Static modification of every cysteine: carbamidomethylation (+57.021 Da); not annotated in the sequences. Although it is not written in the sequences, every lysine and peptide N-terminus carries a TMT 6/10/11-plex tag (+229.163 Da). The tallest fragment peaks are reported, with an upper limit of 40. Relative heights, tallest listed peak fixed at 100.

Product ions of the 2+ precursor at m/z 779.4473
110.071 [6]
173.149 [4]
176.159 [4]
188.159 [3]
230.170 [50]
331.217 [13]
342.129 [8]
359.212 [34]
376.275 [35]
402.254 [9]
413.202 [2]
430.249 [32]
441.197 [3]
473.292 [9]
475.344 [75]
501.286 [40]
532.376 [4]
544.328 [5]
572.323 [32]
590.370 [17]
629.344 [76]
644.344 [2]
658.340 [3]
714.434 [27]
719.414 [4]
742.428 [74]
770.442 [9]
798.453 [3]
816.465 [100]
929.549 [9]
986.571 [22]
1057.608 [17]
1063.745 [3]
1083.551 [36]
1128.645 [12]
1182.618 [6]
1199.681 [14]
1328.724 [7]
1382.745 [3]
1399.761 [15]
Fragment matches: 376.275 = y1 | 475.344 = y2 | 590.370 = y3 | 719.414 = y4 | 816.465 = y5 | 929.549 = y6 | 986.571 = y7 | 1057.608 = y8 | 1128.645 = y9 | 1199.681 = y10 | 359.212 = b1 | 430.249 = b2 | 501.286 = b3 | 572.323 = b4 | 629.344 = b5 | 742.428 = b6 | 1083.551 = b9 | 1182.618 = b10 | 798.453 = y5-H2O | 331.217 = a1 | 402.254 = a2 | 473.292 = a3 | 544.328 = a4 | 714.434 = a6 | 770.442 = parent-H2O(2+) | 342.129 = internal PED | 441.197 = internal PEDV | 230.170 = whole tag
Proposed sequence: EAAAGLPEDVK [firm, 99%]
Calculated mass: 1556.8816 Da | Cleavages seen: 10 of 10 | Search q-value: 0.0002

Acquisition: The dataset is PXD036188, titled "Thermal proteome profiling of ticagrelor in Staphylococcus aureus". The sample under study is from Staphylococcus aureus. The sample: tmt mix: ticagrelor doses and temperatures (2D thermal proteome profiling). The protein sample was treated with trypsin for digestion. Spectrometer: Q Exactive.